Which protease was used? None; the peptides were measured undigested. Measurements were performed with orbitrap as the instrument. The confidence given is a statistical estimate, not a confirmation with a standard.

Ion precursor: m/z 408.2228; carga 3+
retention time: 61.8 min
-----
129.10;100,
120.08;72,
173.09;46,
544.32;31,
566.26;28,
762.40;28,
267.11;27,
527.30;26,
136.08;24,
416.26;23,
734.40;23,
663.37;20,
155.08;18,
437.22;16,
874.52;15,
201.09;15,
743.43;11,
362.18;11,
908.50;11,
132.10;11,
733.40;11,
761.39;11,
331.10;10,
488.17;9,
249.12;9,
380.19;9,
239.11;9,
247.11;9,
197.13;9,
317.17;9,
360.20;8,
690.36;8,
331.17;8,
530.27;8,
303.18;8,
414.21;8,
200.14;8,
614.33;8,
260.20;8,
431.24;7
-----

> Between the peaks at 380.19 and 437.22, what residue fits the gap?
Observed difference: 57.03. Matching residue: glycine (G). Residue mass: 57.02.

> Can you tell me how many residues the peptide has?
10 residues long.

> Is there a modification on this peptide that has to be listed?
No, none.

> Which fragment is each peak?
[(132.10, "y1 +L"), (416.26, "y3 +QR"), (544.32, "y4 +Q"), (267.11, "b2 +HE"), (380.19, "b3 +I"), (437.22, "b4 +G"), (566.26, "b5 +E"), (527.30, "y4-NH3"), (362.18, "b3-H2O"), (331.17, "b6-H2O++"), (239.11, "a2")]

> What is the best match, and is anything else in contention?
HEIGELQQRL (very strong)

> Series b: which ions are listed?
b2, b3, b4 and b5.

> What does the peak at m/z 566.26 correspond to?
m/z 566.26, ion b5, the first 5 residues (HEIGE), charge 1+.